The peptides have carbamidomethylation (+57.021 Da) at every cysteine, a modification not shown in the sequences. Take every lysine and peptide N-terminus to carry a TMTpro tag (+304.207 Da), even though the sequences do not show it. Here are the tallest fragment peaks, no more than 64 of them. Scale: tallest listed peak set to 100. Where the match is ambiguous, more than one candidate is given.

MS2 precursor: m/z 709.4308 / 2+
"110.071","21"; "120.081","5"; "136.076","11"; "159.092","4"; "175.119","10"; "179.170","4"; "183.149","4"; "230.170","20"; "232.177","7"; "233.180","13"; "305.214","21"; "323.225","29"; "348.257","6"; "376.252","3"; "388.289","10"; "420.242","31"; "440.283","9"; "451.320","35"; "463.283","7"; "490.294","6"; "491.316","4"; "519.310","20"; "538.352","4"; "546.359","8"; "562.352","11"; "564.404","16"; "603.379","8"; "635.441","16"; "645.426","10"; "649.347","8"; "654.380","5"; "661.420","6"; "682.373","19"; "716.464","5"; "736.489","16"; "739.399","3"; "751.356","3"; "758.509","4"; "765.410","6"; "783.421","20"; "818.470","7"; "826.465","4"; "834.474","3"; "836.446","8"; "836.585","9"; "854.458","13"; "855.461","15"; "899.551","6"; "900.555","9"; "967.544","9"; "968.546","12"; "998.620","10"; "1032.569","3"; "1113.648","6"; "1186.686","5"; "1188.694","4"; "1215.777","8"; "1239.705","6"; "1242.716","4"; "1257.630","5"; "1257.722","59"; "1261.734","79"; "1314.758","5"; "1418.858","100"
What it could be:
1. DVYTALK | 99%
Chemical formula: C53[13C]14H110N10[15N]4O18 | Matched intensity: 32% | Backbone bonds with an ion: 6 of 6 | Precursor neutral mass: 1416.847 Da | Residues the ladder does not order: none
Ion assignments:
"110.071","21" [?]; "120.081","5" [?]; "136.076","11" [immonium Y]; "159.092","4" [?]; "175.119","10" [?]; "179.170","4" [?]; "183.149","4" [?]; "230.170","20" [?]; "232.177","7" [?]; "233.180","13" [?]; "305.214","21" [intact tag]; "323.225","29" [?]; "348.257","6" [?]; "376.252","3" [?]; "388.289","10" [?]; "420.242","31" [b(1)]; "440.283","9" [?]; "451.320","35" [y(1)]; "463.283","7" [?]; "490.294","6" [?]; "491.316","4" [a(2)]; "519.310","20" [b(2)]; "538.352","4" [?]; "546.359","8" [?]; "562.352","11" [?]; "564.404","16" [y(2)]; "603.379","8" [?]; "635.441","16" [y(3)]; "645.426","10" [?]; "649.347","8" [?]; "654.380","5" [a(3)]; "661.420","6" [?]; "682.373","19" [b(3)]; "716.464","5" [?]; "736.489","16" [y(4)]; "739.399","3" [?]; "751.356","3" [?]; "758.509","4" [?]; "765.410","6" [b(4)-H2O]; "783.421","20" [b(4)]; "818.470","7" [?]; "826.465","4" [a(5)]; "834.474","3" [?]; "836.446","8" [b(5)-H2O]; "836.585","9" [?]; "854.458","13" [b(5)]; "855.461","15" [?]; "899.551","6" [y(5)]; "900.555","9" [?]; "967.544","9" [b(6)]; "968.546","12" [?]; "998.620","10" [y(6)]; "1032.569","3" [?]; "1113.648","6" [?]; "1186.686","5" [?]; "1188.694","4" [?]; "1215.777","8" [?]; "1239.705","6" [?]; "1242.716","4" [?]; "1257.630","5" [?]; "1257.722","59" [?]; "1261.734","79" [?]; "1314.758","5" [?]; "1418.858","100" [?]

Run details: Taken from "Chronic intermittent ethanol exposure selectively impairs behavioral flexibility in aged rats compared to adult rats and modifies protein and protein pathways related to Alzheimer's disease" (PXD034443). Species of origin: Rattus norvegicus. Sample details: material: hippocampus; time: aged (70 weeks old at start); tmt mix: ethanol gavage and water gavage rats; fraction: 6. The proteins had been digested by trypsin. Run on Q Exactive HF.